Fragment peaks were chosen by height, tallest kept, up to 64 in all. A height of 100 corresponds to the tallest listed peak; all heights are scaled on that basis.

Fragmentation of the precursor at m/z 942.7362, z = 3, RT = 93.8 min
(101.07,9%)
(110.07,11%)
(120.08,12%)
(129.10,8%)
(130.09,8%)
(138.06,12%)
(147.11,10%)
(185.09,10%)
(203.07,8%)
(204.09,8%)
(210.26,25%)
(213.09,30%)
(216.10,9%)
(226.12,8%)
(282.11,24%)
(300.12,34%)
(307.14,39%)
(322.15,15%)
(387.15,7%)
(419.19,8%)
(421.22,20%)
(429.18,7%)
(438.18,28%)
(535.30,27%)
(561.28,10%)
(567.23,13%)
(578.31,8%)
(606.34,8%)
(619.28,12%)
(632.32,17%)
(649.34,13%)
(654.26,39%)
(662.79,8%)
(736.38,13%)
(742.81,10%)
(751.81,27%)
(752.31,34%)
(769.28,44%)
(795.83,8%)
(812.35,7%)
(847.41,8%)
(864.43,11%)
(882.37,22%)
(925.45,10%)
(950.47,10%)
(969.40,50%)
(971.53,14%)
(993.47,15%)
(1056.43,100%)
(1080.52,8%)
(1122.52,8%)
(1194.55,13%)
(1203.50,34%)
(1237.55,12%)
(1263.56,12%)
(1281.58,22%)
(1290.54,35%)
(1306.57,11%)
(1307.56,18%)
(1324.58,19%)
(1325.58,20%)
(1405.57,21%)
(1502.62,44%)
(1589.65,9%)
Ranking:
* PSHVR[Deamidated]ASQEEDSPDSFSSLDSEMC[Carbamidomethyl]K (very high, 99%)
Modifications: citrullination on R5 and carbamidomethylation on C24
Calculated mass: 2825.1756 Da
Mass error: +3.9 ppm
Bond coverage: 23 of 24
Organism: Homo sapiens
Observed mass: 2825.187 Da
Stretches of unproven order: P1-S2
Identified fragments: 101.07: Q immonium | 110.07: H immonium | 120.08: F immonium | 129.10: y1-H2O+ | 130.09: y1-NH3+ | 147.11: y1+ | 185.09: b2+ | 203.07: internal DS | 213.09: internal PD | 216.10: internal SQ | 282.11: internal DSP-H2O | 300.12: internal DSP | 307.14: y2+ | 322.15: b3+ | 387.15: internal QEE | 421.22: b4+ | 438.18: y3+ | 561.28: b5-NH3+ | 567.23: y4+ | 578.31: b5+ | 619.28: b11++ | 632.32: b6-NH3+ | 649.34: b6+ | 654.26: y5+ | 662.79: b12++ | 736.38: b7+ | 742.81: y13-H2O++ | 751.81: y13++ | 752.31: y13++ M+1 | 769.28: y6+ | 812.35: b15++ | 847.41: b8-NH3+ | 864.43: b8+ | 882.37: y7+ | 969.40: y8+ | 993.47: b9+ | 1056.43: y9+ | 1122.52: b10+ | 1203.50: y10+ | 1237.55: b11+ | 1290.54: y11+ | 1306.57: b12-H2O+ | 1307.56: b12-NH3+ | 1324.58: b12+ | 1325.58: b12+ M+1 | 1405.57: y12+ | 1502.62: y13+ | 1589.65: y14+

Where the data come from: The biological material was derived from Homo sapiens. The sample: material: stimulated saliva; extract: LysC and trypsin digest; method: nano-LC C18 reversed phase, Q Exactive HF, top12 DDA HCD. Digestion of the proteins employed trypsin. Fragmentation = HCD.